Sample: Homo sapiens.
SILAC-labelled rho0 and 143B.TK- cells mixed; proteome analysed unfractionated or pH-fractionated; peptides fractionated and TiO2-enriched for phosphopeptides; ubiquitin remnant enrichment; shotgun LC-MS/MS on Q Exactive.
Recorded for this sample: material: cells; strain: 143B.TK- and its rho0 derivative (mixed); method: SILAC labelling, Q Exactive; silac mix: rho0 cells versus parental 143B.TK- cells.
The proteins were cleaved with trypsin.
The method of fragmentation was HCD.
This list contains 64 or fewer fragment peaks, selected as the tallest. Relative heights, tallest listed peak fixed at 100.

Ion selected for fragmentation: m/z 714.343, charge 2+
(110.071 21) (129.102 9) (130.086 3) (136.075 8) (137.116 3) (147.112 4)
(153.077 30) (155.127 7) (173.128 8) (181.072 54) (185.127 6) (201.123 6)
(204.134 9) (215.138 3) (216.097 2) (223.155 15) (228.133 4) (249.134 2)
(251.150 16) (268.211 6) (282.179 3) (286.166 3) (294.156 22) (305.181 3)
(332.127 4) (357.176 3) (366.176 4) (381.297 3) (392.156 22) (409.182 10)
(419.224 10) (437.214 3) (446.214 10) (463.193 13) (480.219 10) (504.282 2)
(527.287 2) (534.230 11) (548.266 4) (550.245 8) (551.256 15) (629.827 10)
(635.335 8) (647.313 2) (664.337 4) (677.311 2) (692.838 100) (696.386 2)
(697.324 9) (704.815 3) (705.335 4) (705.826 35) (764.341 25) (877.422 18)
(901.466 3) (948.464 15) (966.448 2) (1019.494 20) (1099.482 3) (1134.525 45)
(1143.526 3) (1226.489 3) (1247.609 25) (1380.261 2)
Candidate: (+43.01)-HIDAALSEENTGK - confident, 99%
Elemental formula: C58H94N18O24 | Theoretical neutral mass: 1426.6688 Da | Explained intensity: 58% | Bonds covered: 12 of 12 | Protein: Interstitial collagenase (MMP1, P03956) | Residues: 376-388 | Species: Homo sapiens | Stretches of unproven order: none
Fragment assignments: imm(H) at 110.071; y1-18 at 129.102; y1-17 at 130.086; y1 at 147.112; a1 at 153.077; internal LS-28 at 173.128; b1 at 181.072; internal AL at 185.127; internal LS at 201.123; y2 at 204.134; internal NT at 216.097; b2 at 294.156; y3 at 305.181; b3 at 409.182; y4 at 419.224; b4 at 480.219; y5 at 548.266; b5 at 551.256; b6 at 664.337; y6 at 677.311; precursor-18^2+ at 705.335; precursor-17^2+ at 705.826; y7 at 764.341; y8 at 877.422; y9 at 948.464; y10 at 1019.494; y11 at 1134.525; y12 at 1247.609